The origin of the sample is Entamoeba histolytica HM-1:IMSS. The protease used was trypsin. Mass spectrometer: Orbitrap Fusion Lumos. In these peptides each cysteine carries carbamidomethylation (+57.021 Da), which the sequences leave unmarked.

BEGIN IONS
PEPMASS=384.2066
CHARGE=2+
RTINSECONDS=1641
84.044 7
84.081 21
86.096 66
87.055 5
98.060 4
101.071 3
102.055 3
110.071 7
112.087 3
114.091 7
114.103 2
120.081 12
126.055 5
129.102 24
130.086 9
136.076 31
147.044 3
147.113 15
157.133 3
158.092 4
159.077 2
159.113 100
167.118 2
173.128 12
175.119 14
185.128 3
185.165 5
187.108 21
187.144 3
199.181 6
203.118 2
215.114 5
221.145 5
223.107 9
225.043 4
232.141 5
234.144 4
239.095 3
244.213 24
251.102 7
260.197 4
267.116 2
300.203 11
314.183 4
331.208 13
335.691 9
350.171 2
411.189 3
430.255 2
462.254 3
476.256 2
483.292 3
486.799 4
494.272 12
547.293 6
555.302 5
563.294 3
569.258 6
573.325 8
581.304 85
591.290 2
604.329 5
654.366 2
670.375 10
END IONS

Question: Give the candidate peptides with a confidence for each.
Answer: SVSYVGR (0.99)

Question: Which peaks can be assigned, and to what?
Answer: a2+ at 159.113, y5+ at 581.304, imm(Y) at 136.076, b2+ at 187.108, y1+ at 175.119, y3+ at 331.208, y4+ at 494.272, int. SY-CO at 223.107, int. SY at 251.102, y2+ at 232.141, y2-NH3+ at 215.114, y3-NH3+ at 314.183, y1-NH3+ at 158.092, imm(R-NH3) at 112.087, y5-H2O+ at 563.294, int. VSY at 350.171